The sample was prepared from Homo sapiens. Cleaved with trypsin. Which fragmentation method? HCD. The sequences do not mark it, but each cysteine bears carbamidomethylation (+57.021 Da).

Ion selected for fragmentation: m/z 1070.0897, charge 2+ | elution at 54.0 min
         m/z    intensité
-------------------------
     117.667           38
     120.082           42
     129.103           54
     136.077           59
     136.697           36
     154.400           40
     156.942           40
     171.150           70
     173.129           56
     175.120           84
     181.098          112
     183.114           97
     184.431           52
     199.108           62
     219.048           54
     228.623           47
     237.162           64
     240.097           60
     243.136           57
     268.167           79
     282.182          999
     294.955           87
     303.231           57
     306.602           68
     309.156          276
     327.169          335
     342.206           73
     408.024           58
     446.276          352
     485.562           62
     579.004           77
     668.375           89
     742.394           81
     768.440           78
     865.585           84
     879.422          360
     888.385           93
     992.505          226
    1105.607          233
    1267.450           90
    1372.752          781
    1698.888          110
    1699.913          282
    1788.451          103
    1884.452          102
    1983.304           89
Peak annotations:
* 175.120 = y(1) +R
* 446.276 = y(4) +GTL
* 879.422 = y(9)
* 992.505 = y(10) +L
* 1372.752 = y(14)
* 243.136 = b(2) +[+42.0106]-IS
* 342.206 = b(3) +V
* 742.394 = y(15)-NH3²⁺
* 268.167 = PGL internal
* 309.156 = PTQ-H2O internal
* 327.169 = PTQ internal
Matches: {"[+42.0106]-ISVVPTQPGLLLSSSGDGTLR": 0.90}
Mass error: +3.1 ppm | Intensity explained: 42% | Backbone bonds with an ion: 7 of 20